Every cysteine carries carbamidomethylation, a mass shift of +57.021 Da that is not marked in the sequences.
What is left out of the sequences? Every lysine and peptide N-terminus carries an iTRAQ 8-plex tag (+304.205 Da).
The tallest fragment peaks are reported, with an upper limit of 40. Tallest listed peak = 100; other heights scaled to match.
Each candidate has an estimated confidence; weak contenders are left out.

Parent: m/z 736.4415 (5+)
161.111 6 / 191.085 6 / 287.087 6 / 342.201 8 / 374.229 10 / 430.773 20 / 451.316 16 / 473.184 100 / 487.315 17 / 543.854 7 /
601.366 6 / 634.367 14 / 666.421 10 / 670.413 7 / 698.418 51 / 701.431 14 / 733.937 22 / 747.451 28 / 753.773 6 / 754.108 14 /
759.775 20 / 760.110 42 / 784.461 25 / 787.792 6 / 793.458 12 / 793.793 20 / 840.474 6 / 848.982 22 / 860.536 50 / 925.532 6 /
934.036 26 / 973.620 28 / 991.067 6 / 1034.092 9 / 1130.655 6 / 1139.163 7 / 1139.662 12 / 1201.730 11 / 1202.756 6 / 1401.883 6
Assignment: LSELLLLDVTPLSLGLETAGGVM(+15.99)TTLIKR
Confidence: 0.90
PTMs: oxidation on M23
Monoisotopic mass: 3677.1514 Da
Mass error: +5.4 ppm
Intensity explained: 65%
Protein match: Protein heat shock protein Hsp70 (HSP70A, B7FQ84)
Protein's organism: Phaeodactylum tricornutum
Precursor neutral mass: 3677.171 Da
Residues the ladder does not order: L1-E3, L7-D8, P11-L12, S13-L14, G15-L16, G20-R29
Interpreted peaks:
m/z 342.20: internal-LLD
m/z 487.32: b2-H2O
m/z 634.37: b3
m/z 666.42: y10-CH4SO^2+
m/z 698.42: y10^2+
m/z 733.94: y11^2+
m/z 747.45: b4
m/z 759.78: y19^3+
m/z 760.11: y19^3+ iso1
m/z 784.46: y12^2+
m/z 793.46: y20^3+
m/z 793.79: y20^3+ iso1
m/z 840.47: y13-NH3^2+
m/z 848.98: y13^2+
m/z 860.54: b5
m/z 925.53: y15-NH3^2+
m/z 934.04: y15^2+
m/z 973.62: b6
m/z 1034.09: y17^2+
m/z 1130.66: y19-NH3^2+
m/z 1139.16: y19^2+
m/z 1139.66: y19^2+ iso1
m/z 1201.73: b8

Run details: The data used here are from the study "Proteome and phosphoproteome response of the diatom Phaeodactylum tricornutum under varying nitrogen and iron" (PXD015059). The sample derives from Phaeodactylum tricornutum. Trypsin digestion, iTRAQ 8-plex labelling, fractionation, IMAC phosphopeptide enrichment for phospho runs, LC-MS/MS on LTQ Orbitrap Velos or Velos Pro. Proteins were subjected to digestion with trypsin. The measurements were made on LTQ Orbitrap Velos.